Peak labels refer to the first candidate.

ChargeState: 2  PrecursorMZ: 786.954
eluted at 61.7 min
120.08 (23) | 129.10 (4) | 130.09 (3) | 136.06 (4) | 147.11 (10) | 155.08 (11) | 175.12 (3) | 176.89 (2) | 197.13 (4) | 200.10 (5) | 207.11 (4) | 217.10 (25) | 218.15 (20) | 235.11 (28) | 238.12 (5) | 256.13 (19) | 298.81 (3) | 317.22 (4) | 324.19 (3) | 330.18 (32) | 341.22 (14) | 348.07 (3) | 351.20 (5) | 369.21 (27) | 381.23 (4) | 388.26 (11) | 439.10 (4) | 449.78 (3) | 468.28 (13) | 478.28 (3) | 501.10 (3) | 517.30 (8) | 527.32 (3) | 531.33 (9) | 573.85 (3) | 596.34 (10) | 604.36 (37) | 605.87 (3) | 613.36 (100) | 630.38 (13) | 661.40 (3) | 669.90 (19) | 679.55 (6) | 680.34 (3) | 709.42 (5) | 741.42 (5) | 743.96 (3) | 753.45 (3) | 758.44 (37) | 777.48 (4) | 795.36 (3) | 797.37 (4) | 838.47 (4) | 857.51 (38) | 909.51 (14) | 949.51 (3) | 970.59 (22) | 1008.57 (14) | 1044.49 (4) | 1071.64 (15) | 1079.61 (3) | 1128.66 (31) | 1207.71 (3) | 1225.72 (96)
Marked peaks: 147.11 y1 +K | 218.15 y2 +A | 317.22 y3 +V | 388.26 y4 +A | 517.30 y5 +E | 630.38 y6 +L | 758.44 y7 +Q | 857.51 y8 +V | 970.59 y9 +L | 1071.64 y10 +T | 1128.66 y11 +G | 1225.72 y12 +P | 613.36 y12++ | 669.90 y13++ +L | 235.11 b2 +FS | 129.10 y1-H2O | 130.09 y1-NH3 | 741.42 y7-NH3 | 527.32 y10-H2O++ | 1207.71 y12-H2O | 604.36 y12-H2O++ | 217.10 b2-H2O | 330.18 b3-H2O | 207.11 a2 | 155.08 internal PG | 238.12 internal PGT-H2O | 256.13 internal PGT | 341.22 internal LVQ | 369.21 internal LPGT | 468.28 internal PGTLV | 596.34 internal PGTLVQ | 120.08 imm. F
Putative peptide: FSLPGTLVQLEAVAK
Est. probability: 99%
Mods: none
Theoretical neutral mass: 1571.8923 Da
Bonds covered: 13 of 14
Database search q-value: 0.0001
Residues whose order the peaks leave open: F1-S2

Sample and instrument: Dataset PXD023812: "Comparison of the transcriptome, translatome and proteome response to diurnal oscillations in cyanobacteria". organism=Synechocystis sp. PCC 6803 substr. GT-I. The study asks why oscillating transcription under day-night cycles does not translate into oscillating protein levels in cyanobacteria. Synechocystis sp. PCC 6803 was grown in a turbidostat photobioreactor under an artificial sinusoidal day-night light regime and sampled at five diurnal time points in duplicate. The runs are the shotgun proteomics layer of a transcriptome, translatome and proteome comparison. Conditions of this sample: strain: PCC 6803 substrain GT-I; material: cells; medium: BG-11; setting: turbidostat photobioreactor, artificial day-night light regime, 7% CO2. Proteolysis was carried out with trypsin. These are HCD spectra acquired on Q Exactive HF.